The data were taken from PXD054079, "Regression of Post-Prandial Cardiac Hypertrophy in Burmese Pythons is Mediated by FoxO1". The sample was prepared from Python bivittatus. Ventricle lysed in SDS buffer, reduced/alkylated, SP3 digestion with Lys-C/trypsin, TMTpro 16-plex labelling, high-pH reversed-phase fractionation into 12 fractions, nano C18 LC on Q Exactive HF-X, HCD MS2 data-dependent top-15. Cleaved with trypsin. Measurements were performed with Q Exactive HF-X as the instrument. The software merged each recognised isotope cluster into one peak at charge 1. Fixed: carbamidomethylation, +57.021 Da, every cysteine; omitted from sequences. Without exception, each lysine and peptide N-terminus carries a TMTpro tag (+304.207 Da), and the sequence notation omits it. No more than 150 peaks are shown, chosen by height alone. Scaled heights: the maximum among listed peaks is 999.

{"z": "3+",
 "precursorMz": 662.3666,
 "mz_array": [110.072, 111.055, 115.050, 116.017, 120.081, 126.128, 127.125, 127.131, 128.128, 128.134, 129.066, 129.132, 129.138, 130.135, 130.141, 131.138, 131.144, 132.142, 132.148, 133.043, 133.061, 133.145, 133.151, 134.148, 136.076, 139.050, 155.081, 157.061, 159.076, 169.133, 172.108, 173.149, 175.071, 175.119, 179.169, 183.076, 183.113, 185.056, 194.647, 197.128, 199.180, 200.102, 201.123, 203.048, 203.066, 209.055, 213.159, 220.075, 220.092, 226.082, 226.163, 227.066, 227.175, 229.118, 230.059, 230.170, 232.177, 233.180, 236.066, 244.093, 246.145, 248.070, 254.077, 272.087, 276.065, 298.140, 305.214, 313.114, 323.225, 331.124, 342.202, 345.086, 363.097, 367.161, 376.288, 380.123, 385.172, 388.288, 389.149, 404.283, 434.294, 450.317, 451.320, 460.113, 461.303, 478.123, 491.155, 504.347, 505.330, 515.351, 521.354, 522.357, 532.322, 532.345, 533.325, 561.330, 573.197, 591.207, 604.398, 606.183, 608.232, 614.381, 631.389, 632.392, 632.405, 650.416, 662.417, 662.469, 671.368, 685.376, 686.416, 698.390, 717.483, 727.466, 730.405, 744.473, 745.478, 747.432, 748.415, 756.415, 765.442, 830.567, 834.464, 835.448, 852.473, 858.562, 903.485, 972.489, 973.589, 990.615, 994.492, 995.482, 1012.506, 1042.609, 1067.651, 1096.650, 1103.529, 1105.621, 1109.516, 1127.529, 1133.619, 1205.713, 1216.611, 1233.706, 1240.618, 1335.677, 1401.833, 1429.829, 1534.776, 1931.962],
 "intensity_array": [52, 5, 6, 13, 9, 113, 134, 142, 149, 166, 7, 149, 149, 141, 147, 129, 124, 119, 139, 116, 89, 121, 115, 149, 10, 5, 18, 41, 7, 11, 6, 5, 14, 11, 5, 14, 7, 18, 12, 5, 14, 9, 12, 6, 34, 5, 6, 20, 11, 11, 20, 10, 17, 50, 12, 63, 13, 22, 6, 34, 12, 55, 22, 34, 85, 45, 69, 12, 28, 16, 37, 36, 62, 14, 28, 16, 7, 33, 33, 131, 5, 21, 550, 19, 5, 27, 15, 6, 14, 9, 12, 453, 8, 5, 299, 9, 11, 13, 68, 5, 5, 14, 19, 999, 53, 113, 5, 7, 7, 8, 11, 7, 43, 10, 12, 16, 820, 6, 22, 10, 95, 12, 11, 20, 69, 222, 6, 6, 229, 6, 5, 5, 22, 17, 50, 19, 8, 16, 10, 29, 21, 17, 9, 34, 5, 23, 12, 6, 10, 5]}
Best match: VEVILDCSDQAK (confidence 99%)
Share of listed intensity explained: 87%; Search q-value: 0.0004; Protein: Synaptopodin-2 (SYNPO2, A0A9F2R280); Protein positions: 273-284; Measured neutral mass: 1984.078 Da
Explained peaks: 126.128 (reporter ion) | 127.125 (reporter ion) | 127.131 (reporter ion) | 128.128 (reporter ion) | 128.134 (reporter ion) | 129.132 (reporter ion) | 129.138 (reporter ion) | 130.135 (reporter ion) | 130.141 (reporter ion) | 131.138 (reporter ion) | 131.144 (reporter ion) | 132.142 (reporter ion) | 132.148 (reporter ion) | 133.043 (C(cam) immonium) | 133.145 (reporter ion) | 133.151 (reporter ion) | 134.148 (reporter ion) | 172.108 (internal QA-CO) | 175.071 (internal SD-CO) | 185.056 (internal SD-H2O) | 199.180 (internal IL-CO) | 200.102 (internal QA) | 201.123 (internal EV-CO) | 203.066 (internal SD) | 213.159 (internal VI) | 220.075 (internal CS-CO) | 226.163 (y1 2+) | 227.175 (internal IL) | 229.118 (internal EV) | 230.059 (internal CS-H2O) | 244.093 (internal DQ) | 248.070 (internal CS) | 276.065 (internal DC) | 305.214 (intact tag) | 313.114 (internal SDQ-H2O) | 331.124 (internal SDQ) | 342.202 (internal EVI) | 345.086 (internal DCS-H2O) | 363.097 (internal DCS) | 376.288 (a1) | 389.149 (internal LDC) | 404.283 (b1) | 434.294 (y1-NH3) | 451.320 (y1) | 478.123 (internal DCSD) | 491.155 (internal CSDQ) | 504.347 (y2-H2O) | 505.330 (a2) | 522.357 (y2) | 533.325 (b2) | 604.398 (a3) | 614.381 (b3-H2O) | 632.392 (b3) | 632.405 (y3-H2O) | 650.416 (y3) | 717.483 (a4) | 727.466 (b4-H2O) | 745.478 (b4) | 747.432 (y4-H2O) | 748.415 (y4-NH3) | 765.442 (y4) | 830.567 (a5) | 834.464 (y5-H2O) | 835.448 (y5-NH3) | 852.473 (y5) | 858.562 (b5) | 973.589 (b6) | 994.492 (y6-H2O) | 995.482 (y6-NH3) | 1012.506 (y6) | 1105.621 (a7) | 1109.516 (y7-H2O) | 1127.529 (y7) | 1133.619 (b7) | 1240.618 (y8) | 1335.677 (b9) | 1534.776 (b11)